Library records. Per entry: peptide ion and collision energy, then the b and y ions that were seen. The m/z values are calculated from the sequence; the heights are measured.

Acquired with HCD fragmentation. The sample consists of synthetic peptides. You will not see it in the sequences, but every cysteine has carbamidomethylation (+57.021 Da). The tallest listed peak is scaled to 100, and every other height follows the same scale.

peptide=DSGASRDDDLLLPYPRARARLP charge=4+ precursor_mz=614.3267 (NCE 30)
116.07	1	y1
203.07	3	b2
229.15	1	y2
260.09	1	b3
331.12	1	b4
342.22	1	y6++
399.57	13	y10+++
402.66	1	b8++
437.27	8	y11+++
456.29	1	y4
460.17	2	b9++
468.80	2	y8++
474.96	4	y12+++
512.66	11	y13+++
516.72	5	b10++
550.33	3	y9++
551.00	2	y14+++
573.26	3	b11++
574.26	1	b6
589.34	1	y15+++
598.85	100	y10++
627.68	1	y16+++
629.80	1	b12++
655.40	19	y11++
689.28	1	b7
708.73	2	y18+++
711.94	8	y12++
732.41	2	y19+++
751.41	11	y20+++
768.48	1	y13++
780.41	1	b21+++
780.42	1	y21+++
804.31	2	b8
919.34	9	b9
1032.42	11	b10
1145.51	9	b11
1258.59	1	b12

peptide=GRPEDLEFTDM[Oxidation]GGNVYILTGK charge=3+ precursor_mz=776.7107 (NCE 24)
147.11	5	y1
204.13	46	y2
214.13	13	b2
305.18	70	y3
334.67	2	b6++
397.24	1	y7++
399.19	10	b7++
418.27	81	y4
440.23	4	b4
472.73	24	b8++
511.29	1	y10++
523.25	26	b9++
531.35	34	y5
555.25	15	b5
580.76	26	b10++
584.81	29	y11++
642.32	15	y12++
654.28	24	b11++
668.34	24	b6
682.79	11	b12++
692.84	19	y13++
694.41	76	y6
711.30	7	b13++
766.38	18	y14++
768.33	19	b14++
793.48	28	y7
797.38	100	b7
817.86	52	b15++
830.90	1	y15++
887.44	1	y16++
899.39	20	b16++
907.52	20	y8
944.45	59	b8
955.93	15	b17++
964.55	30	y9
1012.48	6	b18++
1021.57	83	y10
1045.49	28	b9
1058.00	3	y19++
1063.00	4	b19++
1160.52	33	b10
1168.60	22	y11
1283.63	22	y12
1307.56	4	b11
1364.58	2	b12
1384.68	10	y13
1421.60	2	b13
1531.75	2	y14
1535.64	2	b14
1634.71	1	b15

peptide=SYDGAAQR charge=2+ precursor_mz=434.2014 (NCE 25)
175.12	4	y1
251.10	17	b2
303.18	1	y2
366.13	8	b3
374.21	7	y3
390.69	2	y7++
423.15	1	b4
445.25	4	y4
502.27	32	y5
617.30	100	y6